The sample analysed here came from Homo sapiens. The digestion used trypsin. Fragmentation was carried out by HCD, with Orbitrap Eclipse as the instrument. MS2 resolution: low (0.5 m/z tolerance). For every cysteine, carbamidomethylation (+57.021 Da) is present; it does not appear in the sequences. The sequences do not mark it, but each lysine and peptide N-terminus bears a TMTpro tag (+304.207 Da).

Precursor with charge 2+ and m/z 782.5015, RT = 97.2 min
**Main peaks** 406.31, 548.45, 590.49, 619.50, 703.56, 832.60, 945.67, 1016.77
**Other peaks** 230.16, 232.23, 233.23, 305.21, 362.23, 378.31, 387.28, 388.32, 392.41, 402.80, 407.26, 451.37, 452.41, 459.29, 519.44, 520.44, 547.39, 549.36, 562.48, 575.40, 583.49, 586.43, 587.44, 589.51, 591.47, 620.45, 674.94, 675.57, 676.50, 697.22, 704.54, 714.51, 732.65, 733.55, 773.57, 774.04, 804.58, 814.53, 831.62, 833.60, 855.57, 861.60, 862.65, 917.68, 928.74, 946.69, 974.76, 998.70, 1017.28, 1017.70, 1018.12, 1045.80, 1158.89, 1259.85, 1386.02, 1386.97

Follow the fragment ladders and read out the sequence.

The 2+ precursor ion, m/z 782.5015, has neutral mass 1562.988 Da.

y ladder as read from the C-terminus, with water plus a proton (19.018) as the base:
y1 451.37: +432.35 = K(+304.21)
y2 548.45: +97.08 = P
y3 619.50: +71.05 = A
y4 732.65: +113.15 = L/I
y5 861.60: +128.95 = E
y6 974.76: +113.16 = L/I
y7 1045.80: +71.04 = A
y8 1158.89: +113.09 = L/I
How far from the last y ion to MH+? 405.11 = T with the terminal +304.21

We read the b series from the N-terminus, starting from a proton (1.007):
b1 406.31: +405.30 = T with the terminal +304.21
b2 519.44: +113.13 = L/I
b3 590.49: +71.05 = A
b4 703.56: +113.07 = L/I
b5 832.60: +129.04 = E
b6 945.67: +113.07 = L/I
b7 1016.77: +71.10 = A
Delta (MH+ - H2O - last b): 529.22 = tentatively K(+304.21) + P, order unknown

The matched peptide reads TLALELAPK and has a calculated mass of 1562.989 Da. These steps cannot tell L from I.

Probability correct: 99%
Ion assignments:
mz,ion
378.31,a1
406.31,b1
407.26,b1 M+1
451.37,y1
452.41,y1 M+1
519.44,b2
520.44,b2 M+1
548.45,y2
549.36,y2 M+1
562.48,a3
590.49,b3
591.47,b3 M+1
619.50,y3
620.45,y3 M+1
675.57,a4
703.56,b4
704.54,b4 M+1
732.65,y4
733.55,y4 M+1
773.57,precursor-H2O++
804.58,a5
814.53,b5-H2O
832.60,b5
833.60,b5 M+1
861.60,y5
862.65,y5 M+1
917.68,a6
945.67,b6
946.69,b6 M+1
974.76,y6
998.70,b7-H2O
1016.77,b7
1045.80,y7
1158.89,y8